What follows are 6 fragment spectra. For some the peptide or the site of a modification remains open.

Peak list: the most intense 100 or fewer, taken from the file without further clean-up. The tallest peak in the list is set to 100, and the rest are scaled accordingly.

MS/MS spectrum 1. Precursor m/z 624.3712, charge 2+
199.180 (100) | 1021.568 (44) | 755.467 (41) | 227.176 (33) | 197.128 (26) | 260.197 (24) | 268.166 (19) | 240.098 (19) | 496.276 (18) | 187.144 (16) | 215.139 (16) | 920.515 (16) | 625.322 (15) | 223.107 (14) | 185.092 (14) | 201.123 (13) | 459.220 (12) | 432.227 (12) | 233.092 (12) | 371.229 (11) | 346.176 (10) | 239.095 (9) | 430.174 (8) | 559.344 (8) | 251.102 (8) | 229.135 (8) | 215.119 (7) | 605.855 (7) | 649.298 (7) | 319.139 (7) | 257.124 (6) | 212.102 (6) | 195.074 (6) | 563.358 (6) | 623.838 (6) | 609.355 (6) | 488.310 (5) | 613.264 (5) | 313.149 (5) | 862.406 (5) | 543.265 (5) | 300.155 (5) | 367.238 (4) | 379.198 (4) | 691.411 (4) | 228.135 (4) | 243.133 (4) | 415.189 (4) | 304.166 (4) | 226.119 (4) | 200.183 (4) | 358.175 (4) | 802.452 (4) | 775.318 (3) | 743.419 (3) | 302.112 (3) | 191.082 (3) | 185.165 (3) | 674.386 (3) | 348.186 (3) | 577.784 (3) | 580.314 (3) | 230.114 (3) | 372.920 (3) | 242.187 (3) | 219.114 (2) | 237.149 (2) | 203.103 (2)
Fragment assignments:
y2+ 260.197
y4+ 563.358
y5+ 691.411
y7+ 920.515
y8+ 1021.568
b2+ 227.176
y2-H2O+ 242.187
y5-NH3+ 674.386
y6-NH3+ 802.452
a2+ 199.180
int(TQQ) 358.175
int(QW(+3.99)L) 432.227
int(TTQQ) 459.220
a2+ M+1 200.183
Best candidate: LITTQQW(+3.99)LIK [90%]
Formula: C58H98N14O16 | Measured neutral mass: 1246.728 Da

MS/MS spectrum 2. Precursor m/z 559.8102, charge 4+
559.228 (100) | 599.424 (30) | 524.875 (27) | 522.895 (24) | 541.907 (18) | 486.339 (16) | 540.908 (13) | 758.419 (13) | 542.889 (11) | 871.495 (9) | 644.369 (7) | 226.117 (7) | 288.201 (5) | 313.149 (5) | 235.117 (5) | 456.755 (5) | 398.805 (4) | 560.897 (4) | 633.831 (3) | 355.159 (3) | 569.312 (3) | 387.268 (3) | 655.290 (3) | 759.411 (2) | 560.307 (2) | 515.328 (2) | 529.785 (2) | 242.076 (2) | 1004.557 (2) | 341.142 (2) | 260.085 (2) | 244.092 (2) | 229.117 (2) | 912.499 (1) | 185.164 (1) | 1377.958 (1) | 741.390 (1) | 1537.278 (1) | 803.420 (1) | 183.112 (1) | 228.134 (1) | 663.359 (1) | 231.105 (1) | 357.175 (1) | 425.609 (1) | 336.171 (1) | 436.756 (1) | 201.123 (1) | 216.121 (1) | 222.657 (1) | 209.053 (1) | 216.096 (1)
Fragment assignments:
y2+ 288.201
y4+ 515.328
y5+ 644.369
y6+ 758.419
y7+ 871.495
b2+ 235.117
b8+ 912.499
b8++ 456.755
b10++ 569.312
b11++ 633.831
y6-NH3+ 741.390
y14-H2O++ 803.420
int(PQE) 355.159
int(QEV) 357.175
Best candidate: HPIKHQ(+0.98)GLPQEVLNENLLR [90%]
Formula: C99H162N30O29 | Measured neutral mass: 2235.212 Da

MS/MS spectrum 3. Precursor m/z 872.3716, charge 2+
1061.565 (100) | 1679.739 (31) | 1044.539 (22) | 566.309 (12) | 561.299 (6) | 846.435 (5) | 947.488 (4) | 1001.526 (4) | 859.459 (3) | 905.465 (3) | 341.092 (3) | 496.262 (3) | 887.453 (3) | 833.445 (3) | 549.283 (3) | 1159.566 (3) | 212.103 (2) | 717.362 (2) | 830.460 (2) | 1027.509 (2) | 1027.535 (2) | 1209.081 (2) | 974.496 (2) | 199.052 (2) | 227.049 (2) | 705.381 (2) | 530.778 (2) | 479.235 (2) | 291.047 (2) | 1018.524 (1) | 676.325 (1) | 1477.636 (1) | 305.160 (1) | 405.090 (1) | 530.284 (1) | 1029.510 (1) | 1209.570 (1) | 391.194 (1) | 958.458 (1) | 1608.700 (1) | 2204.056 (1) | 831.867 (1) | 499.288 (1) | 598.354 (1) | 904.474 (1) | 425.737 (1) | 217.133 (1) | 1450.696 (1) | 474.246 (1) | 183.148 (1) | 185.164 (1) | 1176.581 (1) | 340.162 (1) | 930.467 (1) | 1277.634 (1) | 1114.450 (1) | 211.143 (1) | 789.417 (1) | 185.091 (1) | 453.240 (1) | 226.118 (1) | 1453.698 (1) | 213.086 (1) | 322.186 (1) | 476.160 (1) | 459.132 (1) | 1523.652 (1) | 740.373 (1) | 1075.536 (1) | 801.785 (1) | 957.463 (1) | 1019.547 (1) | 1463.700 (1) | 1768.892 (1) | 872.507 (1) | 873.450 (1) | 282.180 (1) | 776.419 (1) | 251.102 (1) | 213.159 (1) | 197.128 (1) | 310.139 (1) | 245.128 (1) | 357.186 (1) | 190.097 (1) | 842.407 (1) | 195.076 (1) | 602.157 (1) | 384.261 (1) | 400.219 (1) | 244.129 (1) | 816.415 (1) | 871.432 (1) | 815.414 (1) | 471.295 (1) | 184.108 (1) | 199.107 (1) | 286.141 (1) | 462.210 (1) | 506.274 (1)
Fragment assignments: none
Best candidate: not identified
Measured neutral mass: 1742.729 Da

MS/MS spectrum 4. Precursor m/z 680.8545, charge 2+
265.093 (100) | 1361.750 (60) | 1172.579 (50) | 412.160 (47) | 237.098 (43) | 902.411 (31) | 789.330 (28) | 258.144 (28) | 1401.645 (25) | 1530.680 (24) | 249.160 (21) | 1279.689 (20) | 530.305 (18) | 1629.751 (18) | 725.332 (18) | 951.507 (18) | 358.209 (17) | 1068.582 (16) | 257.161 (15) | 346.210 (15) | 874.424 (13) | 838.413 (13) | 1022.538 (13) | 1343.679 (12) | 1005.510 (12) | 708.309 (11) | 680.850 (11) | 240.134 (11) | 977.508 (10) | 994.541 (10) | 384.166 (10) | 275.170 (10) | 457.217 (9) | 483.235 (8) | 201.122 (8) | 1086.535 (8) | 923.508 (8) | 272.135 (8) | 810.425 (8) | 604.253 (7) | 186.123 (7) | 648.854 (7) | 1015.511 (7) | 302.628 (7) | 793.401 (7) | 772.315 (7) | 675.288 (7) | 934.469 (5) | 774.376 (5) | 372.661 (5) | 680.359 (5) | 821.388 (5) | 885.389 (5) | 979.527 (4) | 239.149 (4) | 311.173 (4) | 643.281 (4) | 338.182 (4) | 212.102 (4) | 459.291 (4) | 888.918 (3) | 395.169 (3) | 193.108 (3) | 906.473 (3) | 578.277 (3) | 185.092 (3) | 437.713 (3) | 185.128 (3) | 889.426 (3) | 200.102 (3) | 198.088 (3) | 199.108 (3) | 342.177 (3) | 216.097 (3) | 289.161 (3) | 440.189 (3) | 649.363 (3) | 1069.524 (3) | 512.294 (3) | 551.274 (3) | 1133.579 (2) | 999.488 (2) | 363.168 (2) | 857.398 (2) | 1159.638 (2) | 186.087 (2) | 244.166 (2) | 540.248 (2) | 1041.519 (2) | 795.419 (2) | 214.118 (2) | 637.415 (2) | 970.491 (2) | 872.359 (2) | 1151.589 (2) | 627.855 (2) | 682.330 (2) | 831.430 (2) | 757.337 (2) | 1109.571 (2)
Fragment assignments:
y2+ 275.170
y3+ 346.210
y4+ 459.291
b3+ 457.217
b4+ 604.253
b5+ 675.288
b6+ 789.330
b6++ 395.169
b7+ 902.411
b8+ 1015.511
b9+ 1086.535
y2-H2O+ 257.161
y2-NH3+ 258.144
b3-NH3+ 440.189
b6-CH4SO+ 725.332
b6-NH3+ 772.315
b7-CH4SO+ 838.413
b7-NH3+ 885.389
b8-CH4SO+ 951.507
b9-CH4SO+ 1022.538
b9-NH3+ 1069.524
a7+ 874.424
precursor-CH4SO++ 648.854
precursor++ 680.850
Best candidate: (+43.01)-RQEM(+15.99)ANILAQK [65%] or none of these [35%]
Measured neutral mass: 1359.694 Da

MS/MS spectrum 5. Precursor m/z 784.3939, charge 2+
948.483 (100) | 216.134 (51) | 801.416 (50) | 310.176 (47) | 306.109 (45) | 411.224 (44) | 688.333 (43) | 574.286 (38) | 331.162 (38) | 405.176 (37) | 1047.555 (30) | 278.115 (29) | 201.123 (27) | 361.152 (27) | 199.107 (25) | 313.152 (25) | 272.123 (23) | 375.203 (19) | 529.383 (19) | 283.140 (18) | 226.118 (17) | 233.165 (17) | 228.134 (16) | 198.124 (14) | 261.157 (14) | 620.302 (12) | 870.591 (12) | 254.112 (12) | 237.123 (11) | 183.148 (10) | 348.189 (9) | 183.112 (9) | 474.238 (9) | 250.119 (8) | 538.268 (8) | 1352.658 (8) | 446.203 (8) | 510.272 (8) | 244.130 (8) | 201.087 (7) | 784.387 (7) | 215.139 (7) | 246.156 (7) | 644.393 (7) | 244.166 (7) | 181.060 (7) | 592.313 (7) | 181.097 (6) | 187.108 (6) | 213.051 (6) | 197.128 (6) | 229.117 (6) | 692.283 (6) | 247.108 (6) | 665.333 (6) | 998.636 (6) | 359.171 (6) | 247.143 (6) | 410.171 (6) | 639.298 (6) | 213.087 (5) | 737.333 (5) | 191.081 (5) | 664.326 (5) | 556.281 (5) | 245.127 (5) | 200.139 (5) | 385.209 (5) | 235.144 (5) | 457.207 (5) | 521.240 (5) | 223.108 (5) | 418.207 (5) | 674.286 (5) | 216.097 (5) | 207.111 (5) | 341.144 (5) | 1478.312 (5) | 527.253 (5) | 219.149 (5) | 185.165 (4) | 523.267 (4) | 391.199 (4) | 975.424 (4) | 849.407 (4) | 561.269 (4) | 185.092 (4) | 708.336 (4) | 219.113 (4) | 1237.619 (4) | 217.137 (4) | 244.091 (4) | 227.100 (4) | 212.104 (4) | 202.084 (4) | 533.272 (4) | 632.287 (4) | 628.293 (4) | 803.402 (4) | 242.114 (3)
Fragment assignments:
y2+ 310.176
y3+ 411.224
y4+ 574.286
y5+ 688.333
y6+ 801.416
y7+ 948.483
y8+ 1047.555
y9+ 1237.619
y10+ 1352.658
b2+ 216.134
b3+ 331.162
b4+ 521.240
b5+ 620.302
y4-H2O+ 556.281
b2-H2O+ 198.124
b2-NH3+ 199.107
b3-H2O+ 313.152
a5+ 592.313
int(LN-CO) 200.139
int(VF-CO) 219.149
int(LN) 228.134
int(KD) 244.130
int(VF) 247.143
int(NY-CO) 250.119
int(NY) 278.115
int(DW(+3.99)) 306.109
int(FLN) 375.203
int(LNY) 391.199
int(DW(+3.99)V) 405.176
int(KDW(+3.99)V) 533.272
int(FLNY) 538.268
b2+ M+1 217.137
Best candidate: SKDW(+3.99)VFLNYTYK [90%]
Formula: C75H106N16O21 | Measured neutral mass: 1566.773 Da

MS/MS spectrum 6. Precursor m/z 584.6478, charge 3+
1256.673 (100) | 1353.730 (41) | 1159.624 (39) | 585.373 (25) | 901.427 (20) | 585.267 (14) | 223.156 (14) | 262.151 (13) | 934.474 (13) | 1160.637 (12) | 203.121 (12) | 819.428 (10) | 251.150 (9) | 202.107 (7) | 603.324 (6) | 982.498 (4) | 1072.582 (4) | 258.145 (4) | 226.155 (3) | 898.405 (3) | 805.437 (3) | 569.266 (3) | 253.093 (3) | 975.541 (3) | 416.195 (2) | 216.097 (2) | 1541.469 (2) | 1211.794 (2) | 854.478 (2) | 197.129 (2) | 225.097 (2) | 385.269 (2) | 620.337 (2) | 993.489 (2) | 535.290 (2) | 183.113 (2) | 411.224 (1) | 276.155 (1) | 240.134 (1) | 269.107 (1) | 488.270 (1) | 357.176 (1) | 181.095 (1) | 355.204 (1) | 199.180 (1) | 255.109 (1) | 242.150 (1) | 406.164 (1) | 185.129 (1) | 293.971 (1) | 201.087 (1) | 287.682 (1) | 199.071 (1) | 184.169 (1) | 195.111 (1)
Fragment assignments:
y6+ 805.437
y7+ 934.474
y9+ 1159.624
y10+ 1256.673
y11+ 1353.730
y4-NH3+ 603.324
y10-NH3++ 620.337
a2+ 203.121
int(PP) 195.111
int(PK) 226.155
int(KE-H2O) 240.134
int(KE) 258.145
y9+ M+1 1160.637
Best candidate: VMPAPPPKENAW(+31.99)VKR [35%] or none of these [65%]
Measured neutral mass: 1750.922 Da

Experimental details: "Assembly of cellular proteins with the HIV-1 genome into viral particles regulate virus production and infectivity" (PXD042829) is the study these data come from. Origin (species): Homo sapiens. The proteins underwent trypsin digestion. MS instrument: Q Exactive. Note that fragments of known charge are reported as if singly charged.